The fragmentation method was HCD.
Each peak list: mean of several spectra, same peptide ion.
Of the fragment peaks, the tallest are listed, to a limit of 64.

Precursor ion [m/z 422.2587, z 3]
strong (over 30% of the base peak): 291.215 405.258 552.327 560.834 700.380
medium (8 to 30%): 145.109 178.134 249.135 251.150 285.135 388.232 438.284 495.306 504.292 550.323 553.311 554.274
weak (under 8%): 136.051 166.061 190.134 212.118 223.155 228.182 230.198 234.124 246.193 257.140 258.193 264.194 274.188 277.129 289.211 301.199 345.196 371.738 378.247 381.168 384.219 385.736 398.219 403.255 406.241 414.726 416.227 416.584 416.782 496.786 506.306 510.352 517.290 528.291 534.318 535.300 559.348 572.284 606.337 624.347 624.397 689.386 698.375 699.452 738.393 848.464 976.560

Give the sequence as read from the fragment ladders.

The precursor ion (m/z 422.2587, charge 3+) has a neutral mass of 1263.754 Da.

From a start of water plus a proton (19.018), the y ions read from the C-terminal end:
y1 291.215: +272.197 = K(+144.10)
y2 438.284: +147.069 = F
y3 495.306: +57.022 = G
y4 624.347: +129.041 = E
y5 738.393: +114.046 = N
Remaining mass between the last y ion and MH+: 526.37 = a gap, left open

Result: [526.37 Da]NEGFK(itraq4), incomplete where a mass is shown.

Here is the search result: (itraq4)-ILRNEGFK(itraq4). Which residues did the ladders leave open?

(itraq4)-ILR accounts for the 526.37 gap (calc. 526.371).
Peptide mass: 1263.754 Da (calculated).

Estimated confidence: confident, 99%
Peak labels: whole tag (145.109), a1 (230.198), b1 (258.193), b3^2 (264.194), y1-NH3 (274.188), y1 (291.215), b5^2 (385.736), p-NH3^3 (416.584), y2 (438.284), y3 (495.306), y7^2 (504.292), b3-NH3 (510.352), y4-H2O (606.337), y4 (624.347), b4-NH3 (624.397), y5 (738.393)